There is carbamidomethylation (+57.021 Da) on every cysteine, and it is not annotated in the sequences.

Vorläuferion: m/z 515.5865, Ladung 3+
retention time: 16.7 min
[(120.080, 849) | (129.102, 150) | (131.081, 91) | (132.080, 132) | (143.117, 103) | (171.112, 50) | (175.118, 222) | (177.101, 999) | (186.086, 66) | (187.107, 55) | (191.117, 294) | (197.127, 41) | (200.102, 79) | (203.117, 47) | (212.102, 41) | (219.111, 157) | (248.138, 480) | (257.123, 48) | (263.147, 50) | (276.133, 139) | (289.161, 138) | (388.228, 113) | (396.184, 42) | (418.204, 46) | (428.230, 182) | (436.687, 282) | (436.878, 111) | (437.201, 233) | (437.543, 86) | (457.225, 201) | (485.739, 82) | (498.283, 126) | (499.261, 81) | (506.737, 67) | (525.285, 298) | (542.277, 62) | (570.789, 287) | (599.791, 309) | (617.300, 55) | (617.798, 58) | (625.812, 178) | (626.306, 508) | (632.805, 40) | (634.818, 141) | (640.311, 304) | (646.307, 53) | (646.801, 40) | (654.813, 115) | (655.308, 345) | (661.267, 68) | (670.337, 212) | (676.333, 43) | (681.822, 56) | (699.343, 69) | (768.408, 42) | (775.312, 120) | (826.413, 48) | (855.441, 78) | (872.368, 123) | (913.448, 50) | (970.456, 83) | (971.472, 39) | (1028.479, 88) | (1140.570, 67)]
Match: unidentified

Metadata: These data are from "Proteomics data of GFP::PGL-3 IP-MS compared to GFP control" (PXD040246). Material from Caenorhabditis elegans was analysed. enzyme=trypsin. Recorded with HCD fragmentation (instrument: Orbitrap Exploris 480).